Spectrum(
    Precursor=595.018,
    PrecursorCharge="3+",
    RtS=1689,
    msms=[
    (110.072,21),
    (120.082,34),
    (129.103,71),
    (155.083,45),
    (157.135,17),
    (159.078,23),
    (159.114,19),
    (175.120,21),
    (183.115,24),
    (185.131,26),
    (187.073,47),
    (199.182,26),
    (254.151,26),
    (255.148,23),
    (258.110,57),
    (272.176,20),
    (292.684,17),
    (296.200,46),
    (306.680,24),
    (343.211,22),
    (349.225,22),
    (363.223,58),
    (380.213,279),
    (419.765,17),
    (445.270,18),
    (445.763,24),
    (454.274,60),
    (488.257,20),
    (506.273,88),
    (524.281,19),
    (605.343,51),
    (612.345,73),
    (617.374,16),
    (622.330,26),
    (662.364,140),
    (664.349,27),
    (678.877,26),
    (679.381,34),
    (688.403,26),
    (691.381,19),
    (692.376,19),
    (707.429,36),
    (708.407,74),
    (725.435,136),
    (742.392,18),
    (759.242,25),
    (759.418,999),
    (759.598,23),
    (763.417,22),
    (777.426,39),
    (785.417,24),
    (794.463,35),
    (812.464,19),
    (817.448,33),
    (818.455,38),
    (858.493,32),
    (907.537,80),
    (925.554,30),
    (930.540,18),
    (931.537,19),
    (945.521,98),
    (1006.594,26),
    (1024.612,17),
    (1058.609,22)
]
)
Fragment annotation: 175.120 [y1 +R], 272.176 [y2 +P], 343.211 [y3 +A], 506.273 [y4 +Y], 605.343 [y5 +V], 662.364 [y6 +G], 759.418 [y7 +P], 380.213 [y7²⁺], 858.493 [y8 +V], 945.521 [y9 +S], 1058.609 [y10 +I], 612.345 [b6], 306.680 [b6²⁺], 725.435 [b7 +L], 363.223 [b7²⁺], 419.765 [b8²⁺ +I], 925.554 [b9 +S], 1024.612 [b10 +V], 255.148 [y2-NH3], 742.392 [y7-NH3], 120.082 [b2-H2O²⁺], 524.281 [b5-NH3], 707.429 [b7-H2O], 708.407 [b7-NH3], 907.537 [b9-H2O], 454.274 [b9-H2O²⁺], 1006.594 [b10-H2O], 155.083 [internal PG], 157.135 [internal LA-CO], 185.131 [internal LA], 254.151 [internal VPG]
First choice: QKGNLALISVPGVYAPR [very high]
Modifications: none; Calculated monoisotopic mass: 1782.0152 Da; Matched intensity: 74%; Bonds covered: 11 of 16; Protein's organism: Acididesulfobacillus acetoxydans; Residues the ladder does not order: Q1-A6

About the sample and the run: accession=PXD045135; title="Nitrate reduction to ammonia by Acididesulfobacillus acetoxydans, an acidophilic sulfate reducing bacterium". Source organism: Acididesulfobacillus acetoxydans. Cells sonicated, proteins reduced, alkylated, captured by protein aggregation capture, trypsin digested, C8 cleanup; nanoLC EASY-nLC1000 C18 50 min gradient, Orbitrap Exploris 480 DDA, MaxQuant LFQ. The digest was prepared with trypsin. For these measurements the instrument was Orbitrap Exploris 480 and fragmentation was done by HCD.